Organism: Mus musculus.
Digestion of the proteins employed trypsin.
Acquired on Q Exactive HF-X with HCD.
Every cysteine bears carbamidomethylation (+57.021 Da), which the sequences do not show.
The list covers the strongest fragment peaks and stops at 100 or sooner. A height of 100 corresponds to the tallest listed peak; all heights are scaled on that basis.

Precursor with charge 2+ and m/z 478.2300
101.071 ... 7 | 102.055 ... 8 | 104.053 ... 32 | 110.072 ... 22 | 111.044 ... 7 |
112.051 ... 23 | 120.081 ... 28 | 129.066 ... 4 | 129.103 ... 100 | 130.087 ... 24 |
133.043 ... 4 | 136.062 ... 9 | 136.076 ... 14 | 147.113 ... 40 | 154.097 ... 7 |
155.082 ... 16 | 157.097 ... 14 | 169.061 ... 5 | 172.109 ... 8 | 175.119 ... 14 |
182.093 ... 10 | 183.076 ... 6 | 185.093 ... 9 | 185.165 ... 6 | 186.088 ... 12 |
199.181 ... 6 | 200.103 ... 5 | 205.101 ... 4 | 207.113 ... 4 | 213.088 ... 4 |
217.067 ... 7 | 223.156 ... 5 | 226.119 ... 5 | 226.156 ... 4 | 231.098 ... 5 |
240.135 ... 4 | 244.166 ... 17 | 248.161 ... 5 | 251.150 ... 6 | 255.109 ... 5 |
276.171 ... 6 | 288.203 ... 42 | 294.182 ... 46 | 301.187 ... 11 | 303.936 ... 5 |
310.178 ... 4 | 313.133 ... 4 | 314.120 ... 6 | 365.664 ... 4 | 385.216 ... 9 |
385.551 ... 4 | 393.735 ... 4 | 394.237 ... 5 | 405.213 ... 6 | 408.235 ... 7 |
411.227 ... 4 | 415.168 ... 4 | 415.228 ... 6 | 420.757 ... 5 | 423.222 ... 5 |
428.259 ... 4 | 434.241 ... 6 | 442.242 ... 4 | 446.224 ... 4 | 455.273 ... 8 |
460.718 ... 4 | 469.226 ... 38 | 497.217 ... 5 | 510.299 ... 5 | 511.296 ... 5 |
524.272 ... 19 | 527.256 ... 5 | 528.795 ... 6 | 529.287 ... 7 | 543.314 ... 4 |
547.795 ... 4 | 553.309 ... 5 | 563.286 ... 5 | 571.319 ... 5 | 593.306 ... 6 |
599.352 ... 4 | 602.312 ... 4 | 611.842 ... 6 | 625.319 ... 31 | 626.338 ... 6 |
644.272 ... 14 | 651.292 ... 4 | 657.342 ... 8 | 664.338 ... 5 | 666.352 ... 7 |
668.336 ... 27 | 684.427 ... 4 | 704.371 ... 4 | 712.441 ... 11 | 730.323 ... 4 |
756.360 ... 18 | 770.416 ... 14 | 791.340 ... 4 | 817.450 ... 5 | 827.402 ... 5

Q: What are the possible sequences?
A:
1. QAMTTEFK, probability 0.99

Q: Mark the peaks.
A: 101.071 a1, 102.055 imm. E, 104.053 imm. M, 120.081 imm. F, 129.103 y1-18, 130.087 y1-17, 147.113 y1, 172.109 a2, 182.093 b2-18, 183.076 b2-17, 200.103 b2, 276.171 y2-18, 294.182 y2, 313.133 b3-18, 314.120 b3-17, 405.213 y3-18, 415.168 b4-17, 423.222 y3, 469.226 precursor-18^2, 524.272 y4, 625.319 y5, 644.272 b6-18, 756.360 y6, 791.340 b7-18, 827.402 y7

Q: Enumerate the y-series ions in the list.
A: y1, y2, y3, y4, y5, y6 and y7.